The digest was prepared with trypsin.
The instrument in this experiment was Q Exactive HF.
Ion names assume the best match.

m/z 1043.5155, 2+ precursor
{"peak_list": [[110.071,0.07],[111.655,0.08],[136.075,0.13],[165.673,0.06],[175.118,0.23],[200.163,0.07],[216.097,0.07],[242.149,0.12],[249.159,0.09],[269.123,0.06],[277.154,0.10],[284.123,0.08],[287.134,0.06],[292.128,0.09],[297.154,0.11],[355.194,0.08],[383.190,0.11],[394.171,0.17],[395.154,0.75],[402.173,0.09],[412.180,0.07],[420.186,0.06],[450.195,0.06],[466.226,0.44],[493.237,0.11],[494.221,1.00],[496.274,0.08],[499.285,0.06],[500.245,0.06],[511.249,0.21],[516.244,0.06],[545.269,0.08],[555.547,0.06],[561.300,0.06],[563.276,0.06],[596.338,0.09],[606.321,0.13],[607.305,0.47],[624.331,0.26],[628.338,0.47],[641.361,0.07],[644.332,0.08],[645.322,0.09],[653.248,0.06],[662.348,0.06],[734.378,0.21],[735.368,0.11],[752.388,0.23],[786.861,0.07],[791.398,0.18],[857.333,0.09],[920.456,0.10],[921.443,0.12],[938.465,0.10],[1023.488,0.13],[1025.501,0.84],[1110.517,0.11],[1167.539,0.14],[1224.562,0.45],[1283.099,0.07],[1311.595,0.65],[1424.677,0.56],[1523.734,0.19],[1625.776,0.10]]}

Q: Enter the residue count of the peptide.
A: Residue count: 20.

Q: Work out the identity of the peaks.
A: y1 = 175.118, y6 = 628.338, y7 = 791.398, y9 = 1023.488, y10 = 1110.517, y11 = 1167.539, y12 = 1224.562, y13 = 1311.595, y14 = 1424.677, y15 = 1523.734, b2 = 277.154, b5 = 563.276, b6 = 662.348, b5-H2O = 545.269, b6-H2O = 644.332, b6-NH3 = 645.322, a2 = 249.159, int. GIA = 242.149, int. ANT-H2O = 269.123, int. ANT = 287.134, int. YANT = 450.195, immonium Y = 136.075

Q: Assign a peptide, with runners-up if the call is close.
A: LYANTVLSGGSTMYPGIADR, very high, 99%

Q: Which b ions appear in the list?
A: b2, b5 and b6.